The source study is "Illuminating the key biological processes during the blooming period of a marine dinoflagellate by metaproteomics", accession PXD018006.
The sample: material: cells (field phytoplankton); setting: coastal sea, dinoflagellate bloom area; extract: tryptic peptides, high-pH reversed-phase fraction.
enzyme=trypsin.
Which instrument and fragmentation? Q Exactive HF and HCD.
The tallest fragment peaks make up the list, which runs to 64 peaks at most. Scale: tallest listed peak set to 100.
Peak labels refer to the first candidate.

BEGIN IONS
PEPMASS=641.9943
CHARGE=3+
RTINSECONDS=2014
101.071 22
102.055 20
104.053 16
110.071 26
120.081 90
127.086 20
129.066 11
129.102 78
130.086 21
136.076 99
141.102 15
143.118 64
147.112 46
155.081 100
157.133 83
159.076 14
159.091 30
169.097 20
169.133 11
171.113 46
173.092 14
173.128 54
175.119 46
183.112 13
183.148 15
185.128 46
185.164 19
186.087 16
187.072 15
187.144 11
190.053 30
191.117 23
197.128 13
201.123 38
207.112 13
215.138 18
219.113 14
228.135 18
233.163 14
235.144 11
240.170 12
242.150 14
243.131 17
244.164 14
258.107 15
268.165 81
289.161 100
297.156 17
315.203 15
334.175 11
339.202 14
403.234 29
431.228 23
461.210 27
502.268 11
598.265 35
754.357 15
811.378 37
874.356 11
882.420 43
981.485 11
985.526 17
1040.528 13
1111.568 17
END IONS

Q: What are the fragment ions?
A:
- y1, 175.119
- y2, 289.161
- y4, 461.210
- y5, 598.265
- y7, 754.357
- y8, 811.378
- y9, 882.420
- y10, 981.485
- b2, 185.128
- b4, 339.202
- a2, 157.133
- int(AGG), 186.087
- int(VAG), 228.135
- int(AGE), 258.107
- int(IPG), 268.165
- int(GLY), 334.175
- int(PGLY), 431.228
- int(PGLYA), 502.268
- immonium E, 102.055
- immonium H, 110.071
- immonium Y, 136.076

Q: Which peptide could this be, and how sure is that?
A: AIPGLYAAGEVAGGVHGN[+0.9840]NR (prob. 90%); or AIPGLYAAGEVAGGVHGNN[+0.9840]R (prob. 10%)

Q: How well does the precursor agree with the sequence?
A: We calculate m/z 641.9939, so the error is +0.6 ppm.

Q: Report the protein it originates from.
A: Cytochrome b5 heme-binding domain-containing protein (PCOR1329_LOCUS7183, A0ABN9Q2J5, Prorocentrum cordatum), residues 3306 to 3325 (shared; other genes: 8).

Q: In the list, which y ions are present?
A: y1, y2, y4, y5, y7, y8, y9 and y10.

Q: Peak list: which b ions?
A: b2 and b4.